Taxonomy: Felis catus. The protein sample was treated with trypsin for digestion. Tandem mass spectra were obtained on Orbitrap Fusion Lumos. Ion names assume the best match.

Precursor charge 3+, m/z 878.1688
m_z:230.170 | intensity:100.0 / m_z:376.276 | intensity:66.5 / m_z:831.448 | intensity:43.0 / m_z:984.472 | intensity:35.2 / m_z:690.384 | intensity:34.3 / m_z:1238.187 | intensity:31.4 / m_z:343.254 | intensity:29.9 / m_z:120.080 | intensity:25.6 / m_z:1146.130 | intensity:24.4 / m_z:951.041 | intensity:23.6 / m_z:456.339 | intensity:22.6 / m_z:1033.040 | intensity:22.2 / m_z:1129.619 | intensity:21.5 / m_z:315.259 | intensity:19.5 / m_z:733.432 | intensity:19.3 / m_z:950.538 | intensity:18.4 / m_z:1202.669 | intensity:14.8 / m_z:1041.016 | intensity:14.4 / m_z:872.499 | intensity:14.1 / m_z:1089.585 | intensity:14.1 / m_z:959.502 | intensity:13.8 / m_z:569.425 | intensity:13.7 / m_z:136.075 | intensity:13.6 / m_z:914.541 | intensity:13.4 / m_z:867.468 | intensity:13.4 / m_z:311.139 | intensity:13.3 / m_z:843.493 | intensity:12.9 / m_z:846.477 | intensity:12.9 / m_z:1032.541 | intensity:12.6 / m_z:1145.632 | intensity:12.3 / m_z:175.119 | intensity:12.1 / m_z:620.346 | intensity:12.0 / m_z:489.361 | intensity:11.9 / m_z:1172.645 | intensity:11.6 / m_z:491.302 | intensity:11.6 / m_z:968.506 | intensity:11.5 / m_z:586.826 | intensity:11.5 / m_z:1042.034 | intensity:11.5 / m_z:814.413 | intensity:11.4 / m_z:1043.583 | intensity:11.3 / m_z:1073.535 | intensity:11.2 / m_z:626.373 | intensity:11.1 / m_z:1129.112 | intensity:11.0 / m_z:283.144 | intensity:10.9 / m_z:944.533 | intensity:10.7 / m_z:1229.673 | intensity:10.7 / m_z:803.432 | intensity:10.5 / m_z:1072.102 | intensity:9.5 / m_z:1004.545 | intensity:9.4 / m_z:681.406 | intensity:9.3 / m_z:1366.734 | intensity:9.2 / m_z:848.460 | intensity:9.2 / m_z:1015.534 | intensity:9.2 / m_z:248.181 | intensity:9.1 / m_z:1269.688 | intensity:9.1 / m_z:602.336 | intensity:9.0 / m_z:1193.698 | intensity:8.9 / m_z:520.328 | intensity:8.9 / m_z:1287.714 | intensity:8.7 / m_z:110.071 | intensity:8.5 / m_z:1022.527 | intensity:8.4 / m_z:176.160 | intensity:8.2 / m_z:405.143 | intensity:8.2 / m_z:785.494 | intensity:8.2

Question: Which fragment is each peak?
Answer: 376.276 y1 +K(tmt), 491.302 y2 +D, 620.346 y3 +E, 733.432 y4 +I, 848.460 y5 +D, 1004.545 y7 +GV, 681.406 y8 2+ +K(tmt), 1032.541 y14 2+, 1145.632 y16 2+ +LL, 343.254 b1 +(tmt)-I, 456.339 b2 +L, 569.425 b3 +L, 785.494 b5 +SE, 914.541 b6 +E, 1043.583 b7 +E, 843.493 b11 2+, 950.538 b13 2+ +VD, 1129.112 b16 2+ +IED, 602.336 y3-H2O, 315.259 a1, 872.499 prec-NH3 3+, 230.170 cleaved tag, 951.041 b13 2+ iso1, 1033.040 y14 2+ iso1, 1129.619 b16 2+ iso1, 1146.130 y16 2+ iso1

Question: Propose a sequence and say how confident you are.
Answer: (tmt)-ILLSEEEVEK(tmt)GVDIEDK(tmt) (0.99)